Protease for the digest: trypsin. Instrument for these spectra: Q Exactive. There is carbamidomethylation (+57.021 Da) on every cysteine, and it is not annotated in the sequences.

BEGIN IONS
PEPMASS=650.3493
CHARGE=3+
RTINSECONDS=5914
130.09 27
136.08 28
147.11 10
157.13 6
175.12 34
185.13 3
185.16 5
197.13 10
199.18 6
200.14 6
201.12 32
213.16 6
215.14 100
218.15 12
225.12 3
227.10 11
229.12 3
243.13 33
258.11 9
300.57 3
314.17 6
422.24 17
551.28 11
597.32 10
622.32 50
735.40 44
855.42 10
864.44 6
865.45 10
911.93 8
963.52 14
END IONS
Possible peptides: {"ELFPEKEIVELAQ[Deamidated]GFAK": "99%"}
PTMs: deamidation on Q13 | Molecular formula: C91H141N19O28 | Calculated mass: 1948.0193 Da | Error: +3.4 ppm | Backbone bonds with an ion: 9 of 16 | Residues whose order the peaks leave open: E1-L2, F3-I8, G14-F15
Annotated peaks:
m/z 215.14: a2
m/z 622.32: y6
m/z 735.40: y7
m/z 243.13: b2
m/z 201.12: y2-NH3
m/z 130.09: y1-NH3
m/z 422.24: y4
m/z 963.52: y9
m/z 218.15: y2
m/z 227.10: internal-PE
m/z 551.28: y5
m/z 597.32: internal-PEKEI
m/z 147.11: y1
m/z 855.42: b7-H2O
m/z 258.11: internal-AQ[Deamidated]G
m/z 200.14: y2-H2O
m/z 864.44: y8
m/z 314.17: internal-ELA
m/z 157.13: internal-LA-CO
m/z 213.16: internal-IV
m/z 185.16: internal-IV-CO
m/z 225.12: b2-H2O
m/z 185.13: internal-LA
m/z 229.12: internal-VE